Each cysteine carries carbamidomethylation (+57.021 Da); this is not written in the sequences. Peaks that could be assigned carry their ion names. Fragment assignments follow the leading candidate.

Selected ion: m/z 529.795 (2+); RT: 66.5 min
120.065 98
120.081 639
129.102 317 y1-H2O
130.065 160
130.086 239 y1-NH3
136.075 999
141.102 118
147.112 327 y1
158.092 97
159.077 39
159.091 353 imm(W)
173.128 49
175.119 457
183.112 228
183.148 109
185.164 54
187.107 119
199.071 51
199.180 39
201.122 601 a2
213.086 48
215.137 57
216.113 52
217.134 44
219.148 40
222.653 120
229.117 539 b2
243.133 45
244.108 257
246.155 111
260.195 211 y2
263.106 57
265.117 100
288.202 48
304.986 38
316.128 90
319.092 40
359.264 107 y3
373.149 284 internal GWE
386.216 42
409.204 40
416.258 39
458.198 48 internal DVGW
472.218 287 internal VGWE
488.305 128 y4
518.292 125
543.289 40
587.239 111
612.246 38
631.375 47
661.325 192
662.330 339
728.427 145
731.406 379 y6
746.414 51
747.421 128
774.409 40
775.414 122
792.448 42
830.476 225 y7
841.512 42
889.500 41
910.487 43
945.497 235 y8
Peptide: IDVGWEVIK
Posterior probability: 99%
Elemental formula: C50H79N11O14; Explained intensity: 41%; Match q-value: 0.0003; From protein: Serine-protein kinase ATM (Atm, Q62388); Protein positions: 388-396; Protein's organism: Mus musculus; Stretches of unproven order: G4-W5

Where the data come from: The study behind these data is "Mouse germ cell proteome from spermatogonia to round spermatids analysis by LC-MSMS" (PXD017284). The biological material was derived from Mus musculus. Sample details: material: male germ cells; fraction: fraction 2. Protease used: trypsin. Fragmentation was carried out by HCD, with Q Exactive HF as the instrument.